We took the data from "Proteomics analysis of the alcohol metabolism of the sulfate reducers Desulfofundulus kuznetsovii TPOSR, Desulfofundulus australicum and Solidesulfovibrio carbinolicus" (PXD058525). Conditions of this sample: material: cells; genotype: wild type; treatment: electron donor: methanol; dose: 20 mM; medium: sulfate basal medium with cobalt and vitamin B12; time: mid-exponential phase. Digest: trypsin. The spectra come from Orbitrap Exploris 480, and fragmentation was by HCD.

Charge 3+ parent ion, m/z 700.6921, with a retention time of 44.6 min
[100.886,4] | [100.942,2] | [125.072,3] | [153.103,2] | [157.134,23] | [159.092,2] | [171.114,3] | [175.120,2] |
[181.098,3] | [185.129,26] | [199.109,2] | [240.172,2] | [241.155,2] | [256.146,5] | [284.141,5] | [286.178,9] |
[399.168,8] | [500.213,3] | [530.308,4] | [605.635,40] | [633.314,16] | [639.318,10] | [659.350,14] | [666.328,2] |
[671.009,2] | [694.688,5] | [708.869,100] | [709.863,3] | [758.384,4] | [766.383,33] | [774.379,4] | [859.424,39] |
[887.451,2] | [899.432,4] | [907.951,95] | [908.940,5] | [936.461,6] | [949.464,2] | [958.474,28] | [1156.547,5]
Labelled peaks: 175.120 = y1, 530.308 = y4, 659.350 = y5, 774.379 = y6, 708.869 = y11 2+, 766.383 = y12 2+, 859.424 = y13 2+, 907.951 = y14 2+, 605.635 = y14 3+, 958.474 = y15 2+, 639.318 = y15 3+, 185.129 = b2, 286.178 = b3, 899.432 = y14-NH3 2+, 949.464 = y15-H2O 2+, 666.328 = b6-H2O, 157.134 = a2, 694.688 = prec-H2O 3+, 171.114 = internal-TP-CO, 181.098 = internal-TP-H2O, 199.109 = internal-TP, 256.146 = internal-PW-CO, 284.141 = internal-PW, 399.168 = internal-PWD, 500.213 = internal-TPWD, 758.384 = internal-PFRELD, 159.092 = imm(W)
Suggested sequence: ALTPWDPFRELDELQNR
Chance of being right: 0.99
Calculated monoisotopic mass: 2099.0436 Da | Precursor mass error: +5.2 ppm | Measured neutral mass: 2099.054 Da | Order not shown by the fragments: A1-L2, P7-L11, L14-N16